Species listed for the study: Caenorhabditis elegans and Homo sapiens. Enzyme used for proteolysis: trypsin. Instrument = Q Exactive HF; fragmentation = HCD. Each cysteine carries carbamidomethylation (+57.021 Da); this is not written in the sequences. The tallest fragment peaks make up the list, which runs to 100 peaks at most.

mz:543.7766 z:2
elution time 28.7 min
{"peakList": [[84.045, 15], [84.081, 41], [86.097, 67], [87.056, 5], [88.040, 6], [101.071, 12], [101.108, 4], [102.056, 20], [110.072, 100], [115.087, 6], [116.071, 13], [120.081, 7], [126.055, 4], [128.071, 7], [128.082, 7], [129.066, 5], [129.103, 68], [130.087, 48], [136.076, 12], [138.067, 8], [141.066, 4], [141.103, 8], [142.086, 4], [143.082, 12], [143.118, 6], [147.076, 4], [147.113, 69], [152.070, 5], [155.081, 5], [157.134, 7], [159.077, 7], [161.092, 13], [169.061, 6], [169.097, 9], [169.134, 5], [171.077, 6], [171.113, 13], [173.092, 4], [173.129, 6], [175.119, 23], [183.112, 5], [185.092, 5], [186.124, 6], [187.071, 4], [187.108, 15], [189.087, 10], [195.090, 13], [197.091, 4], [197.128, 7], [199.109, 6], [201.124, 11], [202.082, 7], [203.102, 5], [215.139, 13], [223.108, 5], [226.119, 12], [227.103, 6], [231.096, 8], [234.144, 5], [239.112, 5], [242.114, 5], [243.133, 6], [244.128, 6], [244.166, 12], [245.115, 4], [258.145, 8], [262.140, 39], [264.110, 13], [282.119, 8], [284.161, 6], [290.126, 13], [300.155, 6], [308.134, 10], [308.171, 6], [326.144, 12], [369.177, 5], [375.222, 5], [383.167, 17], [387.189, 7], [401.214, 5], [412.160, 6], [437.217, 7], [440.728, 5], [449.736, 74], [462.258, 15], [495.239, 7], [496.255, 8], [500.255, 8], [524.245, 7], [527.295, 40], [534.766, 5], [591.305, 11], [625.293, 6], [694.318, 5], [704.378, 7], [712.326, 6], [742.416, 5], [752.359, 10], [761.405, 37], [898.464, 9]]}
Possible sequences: {"STHGIESLDK": "99%"}
Mods: none | Precursor error: +3.1 ppm | Intensity explained: 66% | Cleavages seen: 9 of 9 | Protein's organism: Caenorhabditis elegans | Residues whose order the peaks leave open: none
Fragment annotation:
147.113 → y1
262.140 → y2
375.222 → y3
462.258 → y4
591.305 → y5
704.378 → y6
761.405 → y7
898.464 → y8
449.736 → y8 2+
500.255 → y9 2+
189.087 → b2
326.144 → b3
383.167 → b4
496.255 → b5
625.293 → b6
712.326 → b7
129.103 → y1-H2O
130.087 → y1-NH3
244.128 → y2-H2O
245.115 → y2-NH3
440.728 → y8-H2O 2+
171.077 → b2-H2O
308.134 → b3-H2O
694.318 → b7-H2O
161.092 → a2
534.766 → precursor-H2O 2+
143.118 → internal-GI-CO
171.113 → internal-GI
173.129 → internal-SL-CO
183.112 → internal-SL-H2O
195.090 → internal-HG
201.124 → internal-SL
215.139 → internal-IE-CO
239.112 → internal-TH
243.133 → internal-IE
300.155 → internal-GIE
308.171 → internal-HGI
387.189 → internal-GIES
437.217 → internal-HGIE
84.045 → Imm-E-H2O
84.081 → Imm-K-NH3
86.097 → Imm-L/I
88.040 → Imm-D
101.108 → Imm-K
102.056 → Imm-E
110.072 → Imm-H